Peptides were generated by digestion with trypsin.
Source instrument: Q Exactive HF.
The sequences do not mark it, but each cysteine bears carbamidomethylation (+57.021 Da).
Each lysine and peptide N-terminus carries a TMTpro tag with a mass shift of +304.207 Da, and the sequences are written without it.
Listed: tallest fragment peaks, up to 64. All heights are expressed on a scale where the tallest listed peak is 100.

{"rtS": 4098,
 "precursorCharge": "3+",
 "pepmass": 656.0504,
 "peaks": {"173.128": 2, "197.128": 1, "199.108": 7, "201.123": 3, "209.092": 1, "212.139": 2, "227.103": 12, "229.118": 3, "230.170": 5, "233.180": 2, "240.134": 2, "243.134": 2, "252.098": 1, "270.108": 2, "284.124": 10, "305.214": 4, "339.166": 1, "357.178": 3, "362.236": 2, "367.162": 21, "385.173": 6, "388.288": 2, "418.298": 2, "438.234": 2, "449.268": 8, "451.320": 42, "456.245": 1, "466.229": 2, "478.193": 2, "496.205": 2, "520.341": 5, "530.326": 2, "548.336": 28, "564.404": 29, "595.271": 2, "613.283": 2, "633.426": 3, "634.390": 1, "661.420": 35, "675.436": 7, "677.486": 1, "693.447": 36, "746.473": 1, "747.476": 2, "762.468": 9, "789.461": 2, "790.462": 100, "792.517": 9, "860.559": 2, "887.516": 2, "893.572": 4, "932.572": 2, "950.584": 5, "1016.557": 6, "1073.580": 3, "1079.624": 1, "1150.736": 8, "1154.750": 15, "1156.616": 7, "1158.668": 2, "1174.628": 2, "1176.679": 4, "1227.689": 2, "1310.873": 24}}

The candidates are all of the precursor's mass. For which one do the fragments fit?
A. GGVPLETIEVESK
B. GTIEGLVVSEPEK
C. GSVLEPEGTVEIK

Candidate C. Matching the b and y ions to the spectrum gives 2 for A, 2 for B and 16 for C.

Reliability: 0.99
Explained peaks:
  790.462 b5
  451.320 y1
  693.447 y3
  661.420 b4
  564.404 y2
  548.336 b3
  227.103 internal EP
  284.124 internal PEG
  792.517 y4
  762.468 a5
  449.268 b2
  675.436 y3-H2O
  199.108 internal EP-CO
  1156.616 b9-H2O
  385.173 internal PEGT
  1016.557 b7
  520.341 a3
  950.584 y6
  305.214 tag ion
  1176.679 y8
  1073.580 b8
  633.426 a4
  229.118 internal VE
  201.123 internal TV
  613.283 internal PEGTVE
  1174.628 b9
  530.326 b3-H2O
  173.128 internal TV-CO
  1158.668 y8-H2O
  362.236 b1
  243.134 internal LE
  932.572 y6-H2O
  887.516 b6
  209.092 internal EP-H2O
  1079.624 y7